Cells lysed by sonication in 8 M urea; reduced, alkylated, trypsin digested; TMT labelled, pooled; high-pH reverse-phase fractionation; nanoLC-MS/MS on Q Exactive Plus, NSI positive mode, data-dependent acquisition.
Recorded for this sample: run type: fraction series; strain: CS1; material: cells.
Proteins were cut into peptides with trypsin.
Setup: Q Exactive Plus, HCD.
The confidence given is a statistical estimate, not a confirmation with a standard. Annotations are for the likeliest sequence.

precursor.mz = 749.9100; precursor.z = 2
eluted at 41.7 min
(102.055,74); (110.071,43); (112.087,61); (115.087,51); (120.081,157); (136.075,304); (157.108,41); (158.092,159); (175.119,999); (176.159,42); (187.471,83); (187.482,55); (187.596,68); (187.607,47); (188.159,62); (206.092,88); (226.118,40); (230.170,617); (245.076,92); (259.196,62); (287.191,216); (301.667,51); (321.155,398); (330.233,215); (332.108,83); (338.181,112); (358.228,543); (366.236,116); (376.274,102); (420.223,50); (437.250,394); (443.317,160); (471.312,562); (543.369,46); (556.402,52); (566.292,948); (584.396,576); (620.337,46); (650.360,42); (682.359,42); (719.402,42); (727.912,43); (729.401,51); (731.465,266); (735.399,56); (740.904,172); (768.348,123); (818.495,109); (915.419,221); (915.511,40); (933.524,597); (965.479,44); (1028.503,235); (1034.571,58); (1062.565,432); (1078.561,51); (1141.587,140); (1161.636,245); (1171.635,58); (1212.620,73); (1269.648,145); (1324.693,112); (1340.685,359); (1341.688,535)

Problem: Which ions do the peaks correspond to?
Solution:
102.055 imm E
112.087 imm R-NH3
120.081 imm F
136.075 imm Y
157.108 y1-H2O
158.092 y1-NH3
175.119 y1
230.170 whole tag
245.076 internal DE
259.196 a1
287.191 b1
321.155 y2-NH3
330.233 a2
332.108 internal SDE
338.181 y2
358.228 b2
420.223 y3-NH3
437.250 y3
443.317 a3
471.312 b3
556.402 a4
566.292 y4
584.396 b4
731.465 b5
740.904 precursor-H2O 2+
768.348 y6
818.495 b6
915.419 y7
915.511 b7-H2O
933.524 b7
1028.503 y8
1034.571 a8
1062.565 b8
1141.587 y9
1161.636 b9
1212.620 y10
1324.693 b10

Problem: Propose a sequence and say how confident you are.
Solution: [TMT6plex]-GAILFSDEVYR
Chance of being right: 0.99
Runners-up: nothing close